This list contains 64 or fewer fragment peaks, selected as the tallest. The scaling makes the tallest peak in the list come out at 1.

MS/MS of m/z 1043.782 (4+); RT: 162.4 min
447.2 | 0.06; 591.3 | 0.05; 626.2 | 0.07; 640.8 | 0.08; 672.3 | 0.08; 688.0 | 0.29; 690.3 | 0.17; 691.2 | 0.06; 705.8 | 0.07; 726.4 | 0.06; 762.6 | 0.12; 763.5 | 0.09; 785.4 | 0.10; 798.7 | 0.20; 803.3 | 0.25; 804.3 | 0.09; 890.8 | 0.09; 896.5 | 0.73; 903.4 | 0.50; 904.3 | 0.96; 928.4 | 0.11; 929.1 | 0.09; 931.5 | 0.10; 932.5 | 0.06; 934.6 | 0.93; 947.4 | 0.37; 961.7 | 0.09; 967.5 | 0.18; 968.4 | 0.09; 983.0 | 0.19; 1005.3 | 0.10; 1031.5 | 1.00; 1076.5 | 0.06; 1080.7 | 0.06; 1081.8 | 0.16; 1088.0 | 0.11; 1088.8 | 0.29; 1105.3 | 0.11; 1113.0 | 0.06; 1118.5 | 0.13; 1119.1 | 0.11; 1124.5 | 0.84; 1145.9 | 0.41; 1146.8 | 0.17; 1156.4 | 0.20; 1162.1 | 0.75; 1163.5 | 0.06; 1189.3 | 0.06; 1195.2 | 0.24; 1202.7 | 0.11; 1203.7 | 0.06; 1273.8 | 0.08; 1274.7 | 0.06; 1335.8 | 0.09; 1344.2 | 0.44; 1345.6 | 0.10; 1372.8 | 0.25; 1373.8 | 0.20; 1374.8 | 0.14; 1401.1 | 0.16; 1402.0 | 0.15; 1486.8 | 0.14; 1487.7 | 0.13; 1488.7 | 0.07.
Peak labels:
  447.2 y2
  591.3 b5
  672.3 b6-H2O
  690.3 b6
  691.2 b6 isotope
  705.8 y10++
  785.4 b7-H2O
  798.7 y12++
  803.3 b7
  804.3 b7 isotope
  896.5 y23+++
  903.4 y14++ or a9
  931.5 b9
  932.5 b9 isotope
  934.6 y24+++
  947.4 y15++
  967.5 y25+++
  1031.5 y17++
  1088.0 y18++
  1105.3 b21++ or y29+++
  1145.9 y19++
  1273.8 b12
  1274.7 b12 isotope
  1372.8 b13 or b27-H2O++
  1401.1 y24++
  1486.8 b14
  1487.7 b14 isotope
Best hit: TDC(cam)TLVIGANDIVNPDALDNPASPIANMPVIHAWEAK(tmt) [99%]
Calculated monoisotopic mass: 4171.0921 Da; Bonds covered: 14 of 36; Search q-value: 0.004; Protein match: NAD(P) transhydrogenase, mitochondrial (PAPYR_8461, B0F474); Protein positions: 417-453; Precursor neutral mass: 4171.099 Da; Order not shown by the fragments: T1-L5, G8-A9, N10-I12, P15-L18, P21-A22, S23-I25, A26-N27, M28-E35, A36-K37

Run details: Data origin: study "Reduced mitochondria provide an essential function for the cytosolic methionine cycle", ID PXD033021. The specimen is from Paratrimastix pyriformis. Proteins were subjected to digestion with trypsin. These are CID spectra acquired on Orbitrap Fusion. The fragment scans are low resolution (about ±0.5 m/z).